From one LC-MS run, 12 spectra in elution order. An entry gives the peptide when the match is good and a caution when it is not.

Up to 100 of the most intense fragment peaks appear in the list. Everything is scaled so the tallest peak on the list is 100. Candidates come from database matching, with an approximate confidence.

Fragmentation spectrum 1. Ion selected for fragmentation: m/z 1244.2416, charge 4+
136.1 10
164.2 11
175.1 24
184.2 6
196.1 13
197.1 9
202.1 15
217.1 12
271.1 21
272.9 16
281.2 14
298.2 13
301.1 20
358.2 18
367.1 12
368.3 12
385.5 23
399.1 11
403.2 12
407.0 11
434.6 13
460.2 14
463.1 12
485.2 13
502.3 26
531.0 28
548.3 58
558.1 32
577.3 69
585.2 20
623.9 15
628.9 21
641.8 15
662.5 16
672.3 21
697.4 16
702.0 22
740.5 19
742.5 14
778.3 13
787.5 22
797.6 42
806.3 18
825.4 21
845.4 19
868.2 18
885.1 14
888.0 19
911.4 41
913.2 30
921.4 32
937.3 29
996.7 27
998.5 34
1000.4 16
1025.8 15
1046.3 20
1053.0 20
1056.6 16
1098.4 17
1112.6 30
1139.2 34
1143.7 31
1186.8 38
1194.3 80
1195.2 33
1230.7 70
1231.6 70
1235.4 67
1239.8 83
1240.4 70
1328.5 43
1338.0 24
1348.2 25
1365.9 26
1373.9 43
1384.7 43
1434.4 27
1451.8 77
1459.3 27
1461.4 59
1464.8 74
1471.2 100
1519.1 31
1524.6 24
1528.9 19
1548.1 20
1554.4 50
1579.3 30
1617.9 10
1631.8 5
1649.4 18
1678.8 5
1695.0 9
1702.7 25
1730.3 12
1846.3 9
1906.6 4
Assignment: none found

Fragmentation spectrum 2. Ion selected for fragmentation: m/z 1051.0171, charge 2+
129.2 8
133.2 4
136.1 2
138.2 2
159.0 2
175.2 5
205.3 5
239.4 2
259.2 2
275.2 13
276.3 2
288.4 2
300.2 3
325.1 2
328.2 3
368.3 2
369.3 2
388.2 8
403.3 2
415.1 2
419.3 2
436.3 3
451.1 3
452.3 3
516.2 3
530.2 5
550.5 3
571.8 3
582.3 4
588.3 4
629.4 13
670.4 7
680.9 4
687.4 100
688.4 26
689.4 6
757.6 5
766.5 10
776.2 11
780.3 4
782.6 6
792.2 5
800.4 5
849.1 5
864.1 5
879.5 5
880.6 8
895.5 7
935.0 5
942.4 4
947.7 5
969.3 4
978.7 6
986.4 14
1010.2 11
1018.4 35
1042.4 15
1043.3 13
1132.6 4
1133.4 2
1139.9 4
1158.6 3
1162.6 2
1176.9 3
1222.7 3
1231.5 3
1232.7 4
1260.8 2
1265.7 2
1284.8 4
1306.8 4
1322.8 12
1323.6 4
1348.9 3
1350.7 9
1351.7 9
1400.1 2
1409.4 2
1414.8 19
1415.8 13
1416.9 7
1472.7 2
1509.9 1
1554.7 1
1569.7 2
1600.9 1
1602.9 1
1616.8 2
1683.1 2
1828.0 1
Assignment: unidentified

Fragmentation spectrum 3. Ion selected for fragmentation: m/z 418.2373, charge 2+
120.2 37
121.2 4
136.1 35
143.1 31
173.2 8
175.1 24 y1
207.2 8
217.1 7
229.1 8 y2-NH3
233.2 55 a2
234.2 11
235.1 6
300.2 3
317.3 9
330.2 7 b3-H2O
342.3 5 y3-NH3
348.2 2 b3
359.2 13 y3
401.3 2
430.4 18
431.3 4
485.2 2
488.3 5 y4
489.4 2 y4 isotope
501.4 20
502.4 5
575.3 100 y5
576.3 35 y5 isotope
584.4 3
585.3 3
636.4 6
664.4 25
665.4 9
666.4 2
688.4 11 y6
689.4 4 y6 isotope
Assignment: FISELAR (confidence 90%)
Modifications: none
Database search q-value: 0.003

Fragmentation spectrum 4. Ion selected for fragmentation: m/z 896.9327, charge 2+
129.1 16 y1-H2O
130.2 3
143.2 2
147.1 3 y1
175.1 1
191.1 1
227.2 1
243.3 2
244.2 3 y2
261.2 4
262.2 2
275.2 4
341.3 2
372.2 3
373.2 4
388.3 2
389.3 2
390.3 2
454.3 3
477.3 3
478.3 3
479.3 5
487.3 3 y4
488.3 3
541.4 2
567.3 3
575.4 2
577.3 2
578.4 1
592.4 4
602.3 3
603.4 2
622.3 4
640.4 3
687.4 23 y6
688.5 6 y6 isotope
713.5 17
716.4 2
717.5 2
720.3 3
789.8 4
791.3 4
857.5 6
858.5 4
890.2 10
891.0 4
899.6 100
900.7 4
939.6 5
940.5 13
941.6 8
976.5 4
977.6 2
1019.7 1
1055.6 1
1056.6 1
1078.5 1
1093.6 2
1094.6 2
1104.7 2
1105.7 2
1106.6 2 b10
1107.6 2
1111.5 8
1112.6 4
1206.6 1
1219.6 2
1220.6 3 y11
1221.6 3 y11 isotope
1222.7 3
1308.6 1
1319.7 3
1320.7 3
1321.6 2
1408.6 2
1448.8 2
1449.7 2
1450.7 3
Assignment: LCRSILSSMDAENEPK (confidence 90%)

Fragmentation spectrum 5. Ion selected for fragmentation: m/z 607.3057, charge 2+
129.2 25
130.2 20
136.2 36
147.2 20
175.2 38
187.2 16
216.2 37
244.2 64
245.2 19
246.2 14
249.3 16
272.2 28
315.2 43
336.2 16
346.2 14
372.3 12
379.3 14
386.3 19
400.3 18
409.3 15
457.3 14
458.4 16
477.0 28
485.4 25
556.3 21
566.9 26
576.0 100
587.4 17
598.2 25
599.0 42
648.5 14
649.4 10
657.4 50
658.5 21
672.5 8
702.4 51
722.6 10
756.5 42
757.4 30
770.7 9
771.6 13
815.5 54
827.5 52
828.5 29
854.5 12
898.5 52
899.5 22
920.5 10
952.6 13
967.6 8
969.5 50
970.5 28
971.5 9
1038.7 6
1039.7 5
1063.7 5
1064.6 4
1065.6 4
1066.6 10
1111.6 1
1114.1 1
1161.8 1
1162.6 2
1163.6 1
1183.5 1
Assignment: unknown

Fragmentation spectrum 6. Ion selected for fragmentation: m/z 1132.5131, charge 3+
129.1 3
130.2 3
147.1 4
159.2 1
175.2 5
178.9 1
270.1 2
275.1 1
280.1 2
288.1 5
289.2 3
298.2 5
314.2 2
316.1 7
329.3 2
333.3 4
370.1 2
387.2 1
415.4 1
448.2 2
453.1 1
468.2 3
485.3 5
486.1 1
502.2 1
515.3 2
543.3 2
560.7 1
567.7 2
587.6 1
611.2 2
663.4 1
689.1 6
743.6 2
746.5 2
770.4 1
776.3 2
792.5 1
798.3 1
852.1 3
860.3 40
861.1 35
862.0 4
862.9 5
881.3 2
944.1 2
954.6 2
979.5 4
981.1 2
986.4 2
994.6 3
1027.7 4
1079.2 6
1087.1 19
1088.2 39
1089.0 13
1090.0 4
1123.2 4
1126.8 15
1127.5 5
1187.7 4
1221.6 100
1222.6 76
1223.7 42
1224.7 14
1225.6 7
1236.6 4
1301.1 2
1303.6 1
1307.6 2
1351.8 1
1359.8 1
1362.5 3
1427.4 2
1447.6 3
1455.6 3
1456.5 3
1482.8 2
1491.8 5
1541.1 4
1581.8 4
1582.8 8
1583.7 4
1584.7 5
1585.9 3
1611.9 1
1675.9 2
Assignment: none found

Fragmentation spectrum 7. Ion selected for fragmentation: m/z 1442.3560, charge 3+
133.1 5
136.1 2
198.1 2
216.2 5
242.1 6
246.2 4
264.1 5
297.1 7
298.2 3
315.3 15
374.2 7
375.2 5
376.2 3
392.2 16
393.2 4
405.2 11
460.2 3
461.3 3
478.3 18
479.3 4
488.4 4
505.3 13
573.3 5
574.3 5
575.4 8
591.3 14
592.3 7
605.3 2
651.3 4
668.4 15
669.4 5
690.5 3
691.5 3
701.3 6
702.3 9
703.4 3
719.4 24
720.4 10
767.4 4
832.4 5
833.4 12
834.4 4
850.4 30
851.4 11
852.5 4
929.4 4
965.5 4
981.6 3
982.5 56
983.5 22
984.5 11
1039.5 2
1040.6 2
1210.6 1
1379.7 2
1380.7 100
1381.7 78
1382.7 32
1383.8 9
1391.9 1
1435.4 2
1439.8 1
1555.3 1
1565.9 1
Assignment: unassigned

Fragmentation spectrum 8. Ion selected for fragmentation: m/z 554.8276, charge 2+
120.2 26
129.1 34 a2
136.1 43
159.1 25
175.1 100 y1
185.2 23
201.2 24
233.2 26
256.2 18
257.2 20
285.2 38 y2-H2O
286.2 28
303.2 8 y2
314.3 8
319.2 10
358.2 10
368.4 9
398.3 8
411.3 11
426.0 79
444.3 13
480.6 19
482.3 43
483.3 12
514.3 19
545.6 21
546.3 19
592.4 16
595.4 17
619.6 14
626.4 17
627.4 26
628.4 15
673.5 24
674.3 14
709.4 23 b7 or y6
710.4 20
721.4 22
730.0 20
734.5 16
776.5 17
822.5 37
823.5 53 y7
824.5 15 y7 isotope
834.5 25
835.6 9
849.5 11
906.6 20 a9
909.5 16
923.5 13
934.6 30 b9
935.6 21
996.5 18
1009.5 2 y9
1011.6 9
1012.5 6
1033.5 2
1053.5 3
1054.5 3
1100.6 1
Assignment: VGENVLPPKR (confidence 30%)

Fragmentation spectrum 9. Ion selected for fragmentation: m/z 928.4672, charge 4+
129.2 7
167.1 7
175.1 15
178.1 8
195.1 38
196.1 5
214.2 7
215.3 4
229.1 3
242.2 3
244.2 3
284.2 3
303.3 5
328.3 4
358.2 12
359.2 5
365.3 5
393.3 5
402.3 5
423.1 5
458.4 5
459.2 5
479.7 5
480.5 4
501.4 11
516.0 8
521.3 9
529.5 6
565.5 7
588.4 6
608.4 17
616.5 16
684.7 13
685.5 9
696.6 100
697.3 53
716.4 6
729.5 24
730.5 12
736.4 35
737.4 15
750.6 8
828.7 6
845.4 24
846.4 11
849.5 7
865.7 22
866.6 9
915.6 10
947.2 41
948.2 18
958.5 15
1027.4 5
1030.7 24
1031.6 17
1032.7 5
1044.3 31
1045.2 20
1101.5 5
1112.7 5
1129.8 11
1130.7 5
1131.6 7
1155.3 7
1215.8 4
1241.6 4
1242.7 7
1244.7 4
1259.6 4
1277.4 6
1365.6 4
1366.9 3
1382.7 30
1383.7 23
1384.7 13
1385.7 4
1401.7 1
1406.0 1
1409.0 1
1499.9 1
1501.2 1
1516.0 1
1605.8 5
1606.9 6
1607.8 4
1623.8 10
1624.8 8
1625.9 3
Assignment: unknown

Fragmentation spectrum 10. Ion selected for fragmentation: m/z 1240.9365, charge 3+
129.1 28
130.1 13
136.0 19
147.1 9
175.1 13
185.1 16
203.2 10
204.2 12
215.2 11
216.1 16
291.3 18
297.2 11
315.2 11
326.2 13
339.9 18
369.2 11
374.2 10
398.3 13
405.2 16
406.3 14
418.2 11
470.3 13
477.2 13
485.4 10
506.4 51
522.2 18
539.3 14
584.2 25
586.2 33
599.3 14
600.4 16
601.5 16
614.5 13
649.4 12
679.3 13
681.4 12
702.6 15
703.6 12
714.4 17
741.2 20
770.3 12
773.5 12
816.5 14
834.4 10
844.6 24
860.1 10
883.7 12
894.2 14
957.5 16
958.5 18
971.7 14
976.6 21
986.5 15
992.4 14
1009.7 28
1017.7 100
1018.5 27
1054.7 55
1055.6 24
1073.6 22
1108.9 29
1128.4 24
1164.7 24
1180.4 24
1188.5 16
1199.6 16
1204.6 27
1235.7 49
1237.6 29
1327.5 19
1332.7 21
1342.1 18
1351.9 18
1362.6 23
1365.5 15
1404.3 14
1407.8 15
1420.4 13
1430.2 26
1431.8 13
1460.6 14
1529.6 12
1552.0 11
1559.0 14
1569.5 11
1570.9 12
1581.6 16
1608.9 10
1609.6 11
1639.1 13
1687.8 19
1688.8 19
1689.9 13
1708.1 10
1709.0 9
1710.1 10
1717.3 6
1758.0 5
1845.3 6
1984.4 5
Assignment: not identified

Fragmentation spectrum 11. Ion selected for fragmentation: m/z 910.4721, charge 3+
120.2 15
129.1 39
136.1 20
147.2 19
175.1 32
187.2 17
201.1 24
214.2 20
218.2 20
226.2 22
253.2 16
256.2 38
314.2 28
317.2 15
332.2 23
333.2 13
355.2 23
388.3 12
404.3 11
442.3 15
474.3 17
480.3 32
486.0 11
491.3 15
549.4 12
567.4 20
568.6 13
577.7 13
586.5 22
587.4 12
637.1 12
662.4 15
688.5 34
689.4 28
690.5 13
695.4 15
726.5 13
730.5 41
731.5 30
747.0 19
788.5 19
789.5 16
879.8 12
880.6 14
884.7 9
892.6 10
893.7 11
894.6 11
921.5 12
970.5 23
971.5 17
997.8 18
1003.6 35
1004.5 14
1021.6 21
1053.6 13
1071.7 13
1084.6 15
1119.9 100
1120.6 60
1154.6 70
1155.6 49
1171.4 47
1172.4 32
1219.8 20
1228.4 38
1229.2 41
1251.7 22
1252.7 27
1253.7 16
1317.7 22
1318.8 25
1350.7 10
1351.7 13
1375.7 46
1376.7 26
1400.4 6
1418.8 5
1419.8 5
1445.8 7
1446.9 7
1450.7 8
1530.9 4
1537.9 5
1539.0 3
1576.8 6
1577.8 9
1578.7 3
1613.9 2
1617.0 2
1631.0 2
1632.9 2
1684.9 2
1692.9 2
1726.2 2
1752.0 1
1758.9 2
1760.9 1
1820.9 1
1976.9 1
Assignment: unknown

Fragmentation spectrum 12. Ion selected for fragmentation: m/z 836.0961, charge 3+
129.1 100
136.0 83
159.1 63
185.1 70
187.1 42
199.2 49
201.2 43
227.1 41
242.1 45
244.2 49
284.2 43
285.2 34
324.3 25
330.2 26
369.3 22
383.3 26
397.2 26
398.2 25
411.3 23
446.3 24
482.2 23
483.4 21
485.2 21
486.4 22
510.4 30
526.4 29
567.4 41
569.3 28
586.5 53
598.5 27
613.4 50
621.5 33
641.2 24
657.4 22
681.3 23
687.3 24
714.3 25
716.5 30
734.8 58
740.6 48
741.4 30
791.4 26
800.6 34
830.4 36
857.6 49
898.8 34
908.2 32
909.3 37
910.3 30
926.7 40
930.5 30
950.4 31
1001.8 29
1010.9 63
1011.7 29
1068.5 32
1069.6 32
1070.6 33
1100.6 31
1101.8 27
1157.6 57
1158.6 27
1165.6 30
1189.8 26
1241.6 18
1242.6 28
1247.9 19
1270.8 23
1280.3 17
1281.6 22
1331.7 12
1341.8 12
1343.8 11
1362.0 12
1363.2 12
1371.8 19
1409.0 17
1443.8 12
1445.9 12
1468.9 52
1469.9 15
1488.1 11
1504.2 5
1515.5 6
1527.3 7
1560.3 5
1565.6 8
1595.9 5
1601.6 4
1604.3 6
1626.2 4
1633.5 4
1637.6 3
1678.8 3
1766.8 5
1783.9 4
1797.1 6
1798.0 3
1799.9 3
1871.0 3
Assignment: no peptide assigned

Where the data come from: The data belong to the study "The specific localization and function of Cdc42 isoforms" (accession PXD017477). The sample was prepared from Homo sapiens. GFP-Trap pull-down from transfected HEK cell lysates, on-bead trypsin/LysC digestion, C18 StageTip desalting; nanoLC C18 50 cm, 100 min gradient, Orbitrap Fusion with HCD and ion-trap MS/MS; Sequest HT/Proteome Discoverer search results (.msf). Sample conditions: strain: HEK; material: cell lysate; extract: GFP-Trap immunoprecipitation, on-bead trypsin/LysC digest; time: 2 days after transfection. Protease used: trypsin. Spectra were acquired by HCD fragmentation; the instrument was Orbitrap Fusion. Fragments were measured at unit resolution, so match them within 0.5 m/z.